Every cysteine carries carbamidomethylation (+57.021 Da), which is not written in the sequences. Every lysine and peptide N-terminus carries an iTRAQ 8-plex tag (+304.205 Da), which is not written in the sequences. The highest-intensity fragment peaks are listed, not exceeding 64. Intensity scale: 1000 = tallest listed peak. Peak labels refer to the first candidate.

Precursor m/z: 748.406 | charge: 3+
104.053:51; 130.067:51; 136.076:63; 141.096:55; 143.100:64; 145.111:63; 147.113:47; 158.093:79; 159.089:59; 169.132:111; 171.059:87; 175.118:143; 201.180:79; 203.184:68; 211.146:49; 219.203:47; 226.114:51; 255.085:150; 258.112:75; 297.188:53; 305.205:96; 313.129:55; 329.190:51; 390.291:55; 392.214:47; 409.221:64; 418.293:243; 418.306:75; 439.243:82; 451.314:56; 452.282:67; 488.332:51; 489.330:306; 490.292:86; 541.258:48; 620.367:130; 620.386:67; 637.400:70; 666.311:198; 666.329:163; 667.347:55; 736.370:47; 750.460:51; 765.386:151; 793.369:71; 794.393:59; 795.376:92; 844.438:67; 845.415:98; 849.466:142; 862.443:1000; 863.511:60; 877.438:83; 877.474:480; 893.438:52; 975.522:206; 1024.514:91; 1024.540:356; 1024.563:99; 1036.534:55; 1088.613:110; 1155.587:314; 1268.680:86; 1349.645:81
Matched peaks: [(104.053, "imm. M"), (158.093, "y1-NH3"), (175.118, "y1"), (211.146, "int LP"), (409.221, "y3"), (418.293, "b1"), (489.330, "b2"), (541.258, "int PVGAES"), (620.367, "b3"), (666.329, "y6"), (765.386, "y7"), (844.438, "y8-H2O"), (845.415, "y8-NH3"), (862.443, "y8"), (877.474, "b5"), (975.522, "y9"), (1024.540, "b6"), (1088.613, "y10"), (1155.587, "b7"), (1268.680, "b8")]
Likeliest peptide: LAMQEFMILPVGAESFR (good)
Chemical formula: C95[13C]7H163N24[15N]O27S2
Calculated monoisotopic mass: 2242.1797 Da
Matched intensity: 56%
Bonds covered: 12 of 16
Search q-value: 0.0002
Taxon: Mus musculus

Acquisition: The sample was sourced from Mus musculus. Cell pellets after 24 h inhibitor or DMSO treatment; tryptic digestion, iTRAQ 8-plex labelling, peptide fractionation, LC-MS/MS on TripleTOF 5600, quantification with ProteinPilot. Experimental condition: material: cultured fibroblast cells; time: 24 h treatment; medium: DMEM with 10% fetal bovine serum; mixed in run: normal NIH-3T3 and Ras-transformed NIH-3T3 cells treated with vehicle (DMSO), geldanamycin, PU-H71 or pochoxime A. Cleaved with trypsin. Acquired on TripleTOF 5600.